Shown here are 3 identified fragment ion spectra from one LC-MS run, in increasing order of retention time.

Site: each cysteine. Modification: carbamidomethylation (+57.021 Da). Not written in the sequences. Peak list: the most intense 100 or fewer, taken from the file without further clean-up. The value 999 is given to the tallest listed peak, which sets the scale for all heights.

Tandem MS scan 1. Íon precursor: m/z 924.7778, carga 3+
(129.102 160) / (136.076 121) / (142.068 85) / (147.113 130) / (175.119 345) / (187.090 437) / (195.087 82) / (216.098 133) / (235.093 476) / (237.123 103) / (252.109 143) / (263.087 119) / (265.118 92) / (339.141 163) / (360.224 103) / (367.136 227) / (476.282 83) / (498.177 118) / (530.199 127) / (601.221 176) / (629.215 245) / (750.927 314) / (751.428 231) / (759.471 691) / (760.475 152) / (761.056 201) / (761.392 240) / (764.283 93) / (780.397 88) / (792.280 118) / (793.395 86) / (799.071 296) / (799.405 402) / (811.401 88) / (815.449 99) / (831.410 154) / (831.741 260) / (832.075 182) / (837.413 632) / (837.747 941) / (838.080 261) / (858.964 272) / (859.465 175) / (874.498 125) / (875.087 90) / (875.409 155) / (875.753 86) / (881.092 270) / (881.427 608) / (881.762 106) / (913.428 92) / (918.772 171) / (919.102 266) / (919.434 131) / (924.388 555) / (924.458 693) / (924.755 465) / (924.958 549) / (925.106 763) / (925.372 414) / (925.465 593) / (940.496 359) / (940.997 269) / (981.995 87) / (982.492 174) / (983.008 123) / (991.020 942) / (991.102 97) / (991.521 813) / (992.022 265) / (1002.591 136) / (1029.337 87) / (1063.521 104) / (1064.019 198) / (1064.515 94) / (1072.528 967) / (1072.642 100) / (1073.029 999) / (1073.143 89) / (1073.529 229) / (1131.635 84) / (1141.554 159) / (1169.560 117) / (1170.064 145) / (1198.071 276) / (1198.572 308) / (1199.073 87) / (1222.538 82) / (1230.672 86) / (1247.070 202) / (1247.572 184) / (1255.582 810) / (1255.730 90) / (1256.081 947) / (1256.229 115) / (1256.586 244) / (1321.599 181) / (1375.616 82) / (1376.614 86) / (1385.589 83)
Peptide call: MMN[+0.9840]GGHYTYSENRVEKDGLILTSR
Confidence: very strong
Ion assignments: [(136.076, "imm. Y"), (175.119, "y(1)"), (235.093, "a(2)"), (252.109, "internal-GGH"), (263.087, "b(2)"), (367.136, "internal-N[+0.9840]GGH"), (476.282, "y(4)"), (601.221, "a(6)"), (629.215, "b(6)"), (750.927, "y(13)^2"), (751.428, "y(13)^2 iso1"), (759.471, "y(7)"), (760.475, "y(7) iso1"), (764.283, "a(7)"), (792.280, "b(7)"), (799.071, "y(21)^3"), (799.405, "y(21)^3 iso1"), (815.449, "y(14)^2"), (837.413, "y(22)^3"), (837.747, "y(22)^3 iso1"), (838.080, "y(22)^3 iso2"), (858.964, "y(15)^2"), (859.465, "y(15)^2 iso1"), (874.498, "y(8)"), (881.092, "y(23)^3"), (881.427, "y(23)^3 iso1"), (881.762, "y(23)^3 iso2"), (918.772, "prec-H2O^3"), (919.102, "prec-H2O^3 iso1"), (919.434, "prec-H2O^3 iso2"), (940.496, "y(16)^2"), (940.997, "y(16)^2 iso1"), (991.020, "y(17)^2"), (991.521, "y(17)^2 iso1"), (992.022, "y(17)^2 iso2"), (1002.591, "y(9)"), (1131.635, "y(10)"), (1247.070, "b(22)-H2O^2"), (1247.572, "b(22)-H2O^2 iso1")]

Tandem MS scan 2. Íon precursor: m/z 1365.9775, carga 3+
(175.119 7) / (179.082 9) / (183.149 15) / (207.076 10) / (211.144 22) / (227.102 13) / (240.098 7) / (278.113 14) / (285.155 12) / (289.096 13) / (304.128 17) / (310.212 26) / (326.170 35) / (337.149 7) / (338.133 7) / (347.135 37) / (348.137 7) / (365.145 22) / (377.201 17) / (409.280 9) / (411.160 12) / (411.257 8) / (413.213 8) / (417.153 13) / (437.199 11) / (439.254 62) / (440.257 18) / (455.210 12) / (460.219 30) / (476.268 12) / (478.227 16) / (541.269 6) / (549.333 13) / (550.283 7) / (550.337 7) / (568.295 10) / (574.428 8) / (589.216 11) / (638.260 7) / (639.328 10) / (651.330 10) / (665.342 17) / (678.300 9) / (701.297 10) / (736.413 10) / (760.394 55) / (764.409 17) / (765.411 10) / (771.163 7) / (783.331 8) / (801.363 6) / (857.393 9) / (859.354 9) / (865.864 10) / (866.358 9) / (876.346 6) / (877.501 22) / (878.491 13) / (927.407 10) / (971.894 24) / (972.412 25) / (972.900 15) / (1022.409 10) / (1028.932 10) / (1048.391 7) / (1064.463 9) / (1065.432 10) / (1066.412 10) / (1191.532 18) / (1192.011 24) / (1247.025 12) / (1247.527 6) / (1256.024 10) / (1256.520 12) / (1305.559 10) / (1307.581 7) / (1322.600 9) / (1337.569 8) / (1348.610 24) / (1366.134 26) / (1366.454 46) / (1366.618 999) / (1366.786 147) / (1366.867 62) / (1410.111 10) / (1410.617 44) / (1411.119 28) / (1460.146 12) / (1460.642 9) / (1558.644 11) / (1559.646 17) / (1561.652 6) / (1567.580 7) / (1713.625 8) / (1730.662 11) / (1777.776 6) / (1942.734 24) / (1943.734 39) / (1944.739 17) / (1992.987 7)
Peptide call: [+43.0058]-YASICQQNGLVPIVEPEVIPDGDHDLEHCQYVTEK
Confidence: strong
Ion assignments: [(179.082, "a(1)"), (207.076, "b(1)"), (278.113, "b(2)"), (337.149, "a(3)"), (347.135, "b(3)-H2O"), (348.137, "b(3)-H2O iso1"), (365.145, "b(3)"), (377.201, "y(3)"), (455.210, "y(7)-H2O^2"), (460.219, "b(4)-H2O"), (476.268, "y(4)"), (478.227, "b(4)"), (638.260, "b(5)"), (639.328, "y(5)"), (865.864, "y(14)^2"), (866.358, "y(14)^2 iso1"), (876.346, "b(7)-H2O"), (927.407, "y(7)"), (971.894, "y(16)^2"), (1048.391, "b(9)-NH3"), (1064.463, "y(8)"), (1065.432, "b(9)"), (1247.025, "y(21)-NH3^2"), (1247.527, "y(21)-NH3^2 iso1")]

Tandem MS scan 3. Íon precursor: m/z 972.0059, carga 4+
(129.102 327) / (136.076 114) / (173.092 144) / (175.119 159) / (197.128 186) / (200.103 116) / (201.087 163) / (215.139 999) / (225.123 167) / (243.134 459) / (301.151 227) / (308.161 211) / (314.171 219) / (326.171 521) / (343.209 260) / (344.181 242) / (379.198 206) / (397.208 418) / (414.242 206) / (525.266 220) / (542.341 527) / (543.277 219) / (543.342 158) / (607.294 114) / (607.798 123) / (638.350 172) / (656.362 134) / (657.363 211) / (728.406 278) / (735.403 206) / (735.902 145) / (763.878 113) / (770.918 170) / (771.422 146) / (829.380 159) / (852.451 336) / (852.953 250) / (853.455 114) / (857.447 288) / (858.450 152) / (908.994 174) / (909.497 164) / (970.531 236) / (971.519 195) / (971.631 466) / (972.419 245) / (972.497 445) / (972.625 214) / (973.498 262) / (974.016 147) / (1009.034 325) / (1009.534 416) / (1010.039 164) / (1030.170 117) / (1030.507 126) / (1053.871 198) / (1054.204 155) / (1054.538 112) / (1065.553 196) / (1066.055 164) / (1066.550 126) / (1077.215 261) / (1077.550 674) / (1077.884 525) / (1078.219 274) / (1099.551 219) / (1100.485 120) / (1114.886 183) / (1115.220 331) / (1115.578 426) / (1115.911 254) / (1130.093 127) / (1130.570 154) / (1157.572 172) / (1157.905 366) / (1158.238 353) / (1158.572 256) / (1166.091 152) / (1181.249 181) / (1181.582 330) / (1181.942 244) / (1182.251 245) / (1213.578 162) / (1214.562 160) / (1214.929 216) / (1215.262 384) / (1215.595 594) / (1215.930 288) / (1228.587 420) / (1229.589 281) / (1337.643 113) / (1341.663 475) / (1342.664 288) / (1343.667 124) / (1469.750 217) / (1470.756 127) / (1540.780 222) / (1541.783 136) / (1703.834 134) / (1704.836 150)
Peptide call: ELTAQIAAGRAEGSEAAELAEIYAKLEEIEADKAPAR
Confidence: very strong
Ion assignments: [(136.076, "imm. Y"), (173.092, "internal-TA"), (175.119, "y(1)"), (200.103, "internal-AQ"), (201.087, "internal-AE"), (215.139, "a(2)"), (225.123, "b(2)-H2O"), (243.134, "b(2)"), (301.151, "internal-TAQ"), (314.171, "internal-AEL"), (326.171, "b(3)-H2O"), (343.209, "y(3)"), (344.181, "b(3)"), (397.208, "b(4)-H2O"), (414.242, "y(4)"), (525.266, "b(5)-H2O"), (542.341, "y(5)"), (543.277, "b(5)"), (543.342, "y(5) iso1"), (638.350, "b(6)-H2O"), (656.362, "b(6)"), (657.363, "y(6)"), (728.406, "y(7)"), (735.403, "y(13)^2"), (735.902, "y(13)^2 iso1"), (770.918, "y(14)^2"), (771.422, "y(14)^2 iso1"), (852.451, "y(15)^2"), (852.953, "y(15)^2 iso1"), (853.455, "y(15)^2 iso2"), (857.447, "y(8)"), (858.450, "y(8) iso1"), (908.994, "y(16)^2"), (909.497, "y(16)^2 iso1"), (1009.034, "y(18)^2"), (1009.534, "y(18)^2 iso1"), (1010.039, "y(18)^2 iso2"), (1077.215, "y(31)^3"), (1077.550, "y(31)^3 iso1"), (1077.884, "y(31)^3 iso2"), (1078.219, "y(31)^3 iso3"), (1130.093, "y(20)^2")]

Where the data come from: Taxonomy: Homo sapiens. Sample conditions: clinical group: histologically normal; time: fetal; material: liver; extract: basic reversed-phase peptide fractionation; method: basic reversed-phase fractionation, LTQ Orbitrap Elite; fraction: 06. Cleaved with trypsin. Spectra were acquired by HCD fragmentation.